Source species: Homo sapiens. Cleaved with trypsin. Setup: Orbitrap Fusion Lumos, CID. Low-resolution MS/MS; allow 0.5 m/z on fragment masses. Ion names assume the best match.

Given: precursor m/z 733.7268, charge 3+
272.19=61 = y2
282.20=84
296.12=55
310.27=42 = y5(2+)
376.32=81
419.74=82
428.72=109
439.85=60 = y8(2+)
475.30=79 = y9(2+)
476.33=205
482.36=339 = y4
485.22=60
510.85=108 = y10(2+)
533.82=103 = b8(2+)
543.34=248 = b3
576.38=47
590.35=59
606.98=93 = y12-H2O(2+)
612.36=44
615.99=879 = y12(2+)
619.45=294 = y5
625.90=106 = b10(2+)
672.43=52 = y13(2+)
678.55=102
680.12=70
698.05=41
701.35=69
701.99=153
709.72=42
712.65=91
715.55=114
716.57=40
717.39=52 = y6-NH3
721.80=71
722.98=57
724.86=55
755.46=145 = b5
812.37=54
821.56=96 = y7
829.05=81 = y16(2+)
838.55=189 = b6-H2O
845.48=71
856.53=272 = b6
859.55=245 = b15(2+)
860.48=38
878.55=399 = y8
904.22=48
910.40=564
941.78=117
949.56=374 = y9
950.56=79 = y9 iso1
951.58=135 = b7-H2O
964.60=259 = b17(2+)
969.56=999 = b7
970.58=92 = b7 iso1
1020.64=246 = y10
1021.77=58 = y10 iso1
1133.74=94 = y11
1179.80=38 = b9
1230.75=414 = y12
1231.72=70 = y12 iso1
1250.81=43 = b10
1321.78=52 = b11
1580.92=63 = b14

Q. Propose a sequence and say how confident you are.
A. [TMT6plex]-SPEPDTLPLAAGSDHPLPR
Confidence in the match: confident, 99%

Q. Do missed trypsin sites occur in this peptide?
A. Missed cleavages: none.

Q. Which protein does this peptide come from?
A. F-box/LRR-repeat protein 19 (FBXL19, Q6PCT2), residues 408 to 426.

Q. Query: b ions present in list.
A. b3, b5, b6, b7, b8, b9, b10, b11, b14, b15 and b17.

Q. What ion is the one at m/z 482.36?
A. Peak m/z 482.36 -> y4: the last 4 residues (PLPR), charge 1+.